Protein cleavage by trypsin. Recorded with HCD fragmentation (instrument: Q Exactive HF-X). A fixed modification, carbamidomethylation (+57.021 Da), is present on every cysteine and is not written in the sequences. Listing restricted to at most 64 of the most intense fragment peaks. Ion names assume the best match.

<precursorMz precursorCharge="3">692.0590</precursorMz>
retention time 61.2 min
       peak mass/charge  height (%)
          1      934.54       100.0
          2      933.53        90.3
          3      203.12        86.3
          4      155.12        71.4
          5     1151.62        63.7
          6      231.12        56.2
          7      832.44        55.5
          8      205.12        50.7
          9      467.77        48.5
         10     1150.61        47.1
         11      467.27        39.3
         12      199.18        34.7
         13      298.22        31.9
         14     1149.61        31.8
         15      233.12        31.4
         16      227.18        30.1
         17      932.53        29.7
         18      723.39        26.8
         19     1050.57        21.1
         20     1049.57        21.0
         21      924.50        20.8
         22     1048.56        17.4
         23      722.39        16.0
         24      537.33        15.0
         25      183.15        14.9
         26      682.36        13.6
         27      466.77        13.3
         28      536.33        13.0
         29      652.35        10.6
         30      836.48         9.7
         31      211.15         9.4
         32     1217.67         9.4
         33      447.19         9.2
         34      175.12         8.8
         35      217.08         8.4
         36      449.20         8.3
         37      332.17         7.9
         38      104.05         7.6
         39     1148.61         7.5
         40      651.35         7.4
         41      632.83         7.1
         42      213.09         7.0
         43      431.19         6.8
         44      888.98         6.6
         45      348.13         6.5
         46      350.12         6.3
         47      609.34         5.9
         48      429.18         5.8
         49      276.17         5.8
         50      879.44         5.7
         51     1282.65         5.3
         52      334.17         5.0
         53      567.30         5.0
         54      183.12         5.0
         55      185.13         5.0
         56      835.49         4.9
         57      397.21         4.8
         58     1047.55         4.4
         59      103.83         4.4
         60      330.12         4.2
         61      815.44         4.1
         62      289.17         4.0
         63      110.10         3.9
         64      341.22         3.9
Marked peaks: 175.12 [y1]; 199.18 [a2]; 227.18 [b2]; 289.17 [y2]; 298.22 [b3]; 609.34 [y10 2+]; 832.44 [y14 2+]; 879.44 [y7]; 888.98 [y15 2+]; 924.50 [y16 2+]; 1217.67 [y10]
Peptide matches:
1. LIALPDFSPIKFNLSENR	highly likely
Modifications: none
Chemical formula: C96H152N24O27
Theoretical neutral mass: 2073.1259 Da
Error: +14.1 ppm
Backbone bonds with an ion: 7 of 17
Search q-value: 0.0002
Protein: M3 family oligoendopeptidase (RAK27_06750, A0AAW9JS55)
Species: Carnobacterium maltaromaticum
Stretches of unproven order: P5-S8, P9-K11, F12-E16